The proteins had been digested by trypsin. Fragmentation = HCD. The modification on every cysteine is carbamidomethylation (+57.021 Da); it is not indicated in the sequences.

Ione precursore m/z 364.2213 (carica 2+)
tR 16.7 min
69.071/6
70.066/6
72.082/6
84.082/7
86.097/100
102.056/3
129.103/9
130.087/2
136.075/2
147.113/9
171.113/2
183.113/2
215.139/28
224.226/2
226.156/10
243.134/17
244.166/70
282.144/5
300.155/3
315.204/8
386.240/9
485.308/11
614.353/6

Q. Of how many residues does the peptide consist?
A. 7 residues.

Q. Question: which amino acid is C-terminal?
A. Lysine, K.

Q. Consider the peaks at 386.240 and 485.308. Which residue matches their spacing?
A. For a gap of 99.068, the match is valine (V), with residue mass 99.068.

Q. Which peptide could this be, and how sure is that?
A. IEVAAPK - 0.99

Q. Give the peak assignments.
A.
147.113 → y_1
244.166 → y_2
315.204 → y_3
386.240 → y_4
485.308 → y_5
614.353 → y_6
243.134 → b_2
129.103 → y_1-H2O
130.087 → y_1-NH3
226.156 → y_2-H2O
215.139 → a_2
171.113 → internal VA
282.144 → internal EVA-H2O
300.155 → internal EVA
70.066 → imm. P
72.082 → imm. V
84.082 → imm. K-NH3
86.097 → imm. L/I
102.056 → imm. E